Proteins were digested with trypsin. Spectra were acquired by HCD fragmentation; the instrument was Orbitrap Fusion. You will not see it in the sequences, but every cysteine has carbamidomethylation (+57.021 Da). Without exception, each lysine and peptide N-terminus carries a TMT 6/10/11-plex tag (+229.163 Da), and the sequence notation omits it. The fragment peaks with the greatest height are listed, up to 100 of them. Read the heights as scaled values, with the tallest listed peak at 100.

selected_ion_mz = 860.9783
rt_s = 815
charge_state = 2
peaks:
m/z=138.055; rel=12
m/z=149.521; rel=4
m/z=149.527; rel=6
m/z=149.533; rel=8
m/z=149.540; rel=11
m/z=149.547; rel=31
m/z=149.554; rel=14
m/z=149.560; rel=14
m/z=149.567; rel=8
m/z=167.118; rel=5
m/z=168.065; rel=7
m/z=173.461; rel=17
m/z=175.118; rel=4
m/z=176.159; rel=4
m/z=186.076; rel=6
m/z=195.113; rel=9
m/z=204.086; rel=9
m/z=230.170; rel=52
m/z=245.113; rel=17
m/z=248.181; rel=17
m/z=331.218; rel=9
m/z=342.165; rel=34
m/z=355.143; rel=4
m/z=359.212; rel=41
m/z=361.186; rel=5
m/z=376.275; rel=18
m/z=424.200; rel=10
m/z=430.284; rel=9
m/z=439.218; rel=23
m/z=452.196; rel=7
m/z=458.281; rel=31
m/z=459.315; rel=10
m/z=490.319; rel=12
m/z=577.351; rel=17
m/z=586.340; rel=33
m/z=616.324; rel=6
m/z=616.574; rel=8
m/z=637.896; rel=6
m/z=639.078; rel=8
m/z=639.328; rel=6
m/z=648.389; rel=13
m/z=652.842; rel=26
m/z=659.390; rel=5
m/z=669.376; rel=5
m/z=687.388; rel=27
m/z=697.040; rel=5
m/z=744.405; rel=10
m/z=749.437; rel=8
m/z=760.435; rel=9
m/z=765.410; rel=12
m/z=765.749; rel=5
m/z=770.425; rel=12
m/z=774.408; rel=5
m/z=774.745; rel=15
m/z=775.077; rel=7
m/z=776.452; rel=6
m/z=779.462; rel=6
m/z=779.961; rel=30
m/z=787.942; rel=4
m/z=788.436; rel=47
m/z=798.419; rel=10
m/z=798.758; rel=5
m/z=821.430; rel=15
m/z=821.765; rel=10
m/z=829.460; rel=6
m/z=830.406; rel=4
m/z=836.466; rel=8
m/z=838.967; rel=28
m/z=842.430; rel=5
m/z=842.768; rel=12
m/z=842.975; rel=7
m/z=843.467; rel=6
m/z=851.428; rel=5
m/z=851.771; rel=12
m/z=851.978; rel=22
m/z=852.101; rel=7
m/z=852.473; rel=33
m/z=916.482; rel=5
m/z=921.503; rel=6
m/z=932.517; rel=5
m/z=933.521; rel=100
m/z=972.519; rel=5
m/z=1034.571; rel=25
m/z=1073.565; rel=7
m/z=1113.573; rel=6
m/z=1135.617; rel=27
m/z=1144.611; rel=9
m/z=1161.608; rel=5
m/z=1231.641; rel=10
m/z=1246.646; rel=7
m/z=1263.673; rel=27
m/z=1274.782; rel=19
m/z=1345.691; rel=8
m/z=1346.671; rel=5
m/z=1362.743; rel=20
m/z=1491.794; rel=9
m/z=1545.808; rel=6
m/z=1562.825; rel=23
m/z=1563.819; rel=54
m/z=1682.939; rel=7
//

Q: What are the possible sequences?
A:
* EVQTTPSTASNK (confidence 99%)

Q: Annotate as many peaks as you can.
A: intact tag = 230.17, a1+ = 331.22, b1+ = 359.21, y1+ = 376.28, a2+ = 430.28, b2+ = 458.28, y2+ = 490.32, y3+ = 577.35, b3+ = 586.34, y4+ = 648.39, a4+ = 659.39, b4-H2O+ = 669.38, b4+ = 687.39, y5+ = 749.44, a5+ = 760.44, b5-H2O+ = 770.43, b5+ = 788.44, y6+ = 836.47, precursor-H2O++ = 851.98, precursor-NH3++ = 852.47, y7+ = 933.52, b7+ = 972.52, y8+ = 1034.57, b8+ = 1073.57, y9+ = 1135.62, b9+ = 1144.61, b10+ = 1231.64, y10-NH3+ = 1246.65, y10+ = 1263.67, b11+ = 1345.69, y11+ = 1362.74

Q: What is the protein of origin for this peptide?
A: Lysophosphatidylcholine acyltransferase 2 (LPCAT2, Q7L5N7), residues 517 to 528.

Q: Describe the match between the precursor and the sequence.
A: A theoretical m/z of 860.9777 puts the error at +0.7 ppm.

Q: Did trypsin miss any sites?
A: Count: 0.

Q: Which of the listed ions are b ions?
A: b1, b2, b3, b4, b5, b7, b8, b9, b10 and b11.